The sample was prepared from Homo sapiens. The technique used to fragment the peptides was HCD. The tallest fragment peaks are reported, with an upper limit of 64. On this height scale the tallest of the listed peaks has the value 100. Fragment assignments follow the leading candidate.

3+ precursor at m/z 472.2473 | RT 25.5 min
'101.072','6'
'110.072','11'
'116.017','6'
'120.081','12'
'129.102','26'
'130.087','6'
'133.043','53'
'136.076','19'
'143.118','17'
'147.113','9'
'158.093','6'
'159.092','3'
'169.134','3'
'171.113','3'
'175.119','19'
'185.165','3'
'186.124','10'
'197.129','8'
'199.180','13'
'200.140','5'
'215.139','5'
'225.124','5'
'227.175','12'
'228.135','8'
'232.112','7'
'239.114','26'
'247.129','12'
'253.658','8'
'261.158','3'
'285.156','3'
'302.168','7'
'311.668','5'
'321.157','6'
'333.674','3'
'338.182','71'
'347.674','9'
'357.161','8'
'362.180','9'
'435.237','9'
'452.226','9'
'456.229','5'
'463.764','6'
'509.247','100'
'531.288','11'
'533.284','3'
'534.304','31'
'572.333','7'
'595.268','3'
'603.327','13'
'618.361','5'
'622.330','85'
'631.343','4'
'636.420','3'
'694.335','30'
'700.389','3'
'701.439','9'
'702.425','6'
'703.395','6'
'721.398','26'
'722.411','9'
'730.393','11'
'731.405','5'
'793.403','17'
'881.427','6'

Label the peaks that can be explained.
110.072 H immonium | 133.043 C(cam) immonium | 136.076 Y immonium | 143.118 int(LG-CO) | 158.093 y1-NH3 | 169.134 int(VP-CO) | 171.113 int(LG) | 175.119 y1 | 197.129 int(VP) | 239.114 b2 | 285.156 int(LGN) | 311.668 y5^2 | 321.157 y2-NH3 | 338.182 b3 | 347.674 b6^2 | 357.161 int(PVC[Carbamidomethyl]) | 435.237 b4 | 452.226 y3 | 456.229 int(VPVC[Carbamidomethyl]) | 509.247 y4 | 534.304 b5 | 622.330 y5 | 694.335 b6 | 721.398 y6 | 793.403 b7 | 881.427 y7

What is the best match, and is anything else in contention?
THVPVC[Carbamidomethyl]VLGNYR 99%

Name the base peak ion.
Peak at m/z 509.247, assigned y4: the last 4 residues (GNYR), charge 1+.